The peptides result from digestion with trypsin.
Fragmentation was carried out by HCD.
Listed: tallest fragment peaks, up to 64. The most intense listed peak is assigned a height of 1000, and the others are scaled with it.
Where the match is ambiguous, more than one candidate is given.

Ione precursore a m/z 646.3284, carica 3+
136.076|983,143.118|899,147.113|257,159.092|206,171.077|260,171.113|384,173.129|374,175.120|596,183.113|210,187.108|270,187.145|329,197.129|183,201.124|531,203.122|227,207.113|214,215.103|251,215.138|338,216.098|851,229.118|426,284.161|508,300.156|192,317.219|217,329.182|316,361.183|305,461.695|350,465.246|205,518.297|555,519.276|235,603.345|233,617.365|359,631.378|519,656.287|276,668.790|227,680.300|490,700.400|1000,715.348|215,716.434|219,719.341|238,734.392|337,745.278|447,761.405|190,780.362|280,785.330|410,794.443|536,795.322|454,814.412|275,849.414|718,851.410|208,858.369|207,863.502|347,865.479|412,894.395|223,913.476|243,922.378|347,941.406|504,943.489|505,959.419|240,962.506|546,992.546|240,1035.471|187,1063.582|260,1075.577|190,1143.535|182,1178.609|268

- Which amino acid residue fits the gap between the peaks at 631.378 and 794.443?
  The gap amounts to 163.065; the matching residue is tyrosine (Y) at residue mass 163.063.

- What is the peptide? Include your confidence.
  TDFDHEITIAYLSNGLK
Estimated confidence: 0.99
Could also be: none

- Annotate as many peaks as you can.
  136.076 imm. Y, 147.113 y1, 317.219 y3, 518.297 y5, 631.378 y6, 745.278 b6, 794.443 y7, 858.369 b7, 865.479 y8, 941.406 b8-H2O, 959.419 b8, 1143.535 b10
Looks chimeric with: GLETTVDWLHEYAC[+57.0215]SR (3+, m/z 646.30): 171.113 b2, 175.120 y1, 300.156 b3, 656.287 y5, 785.330 y6, 1035.471 y8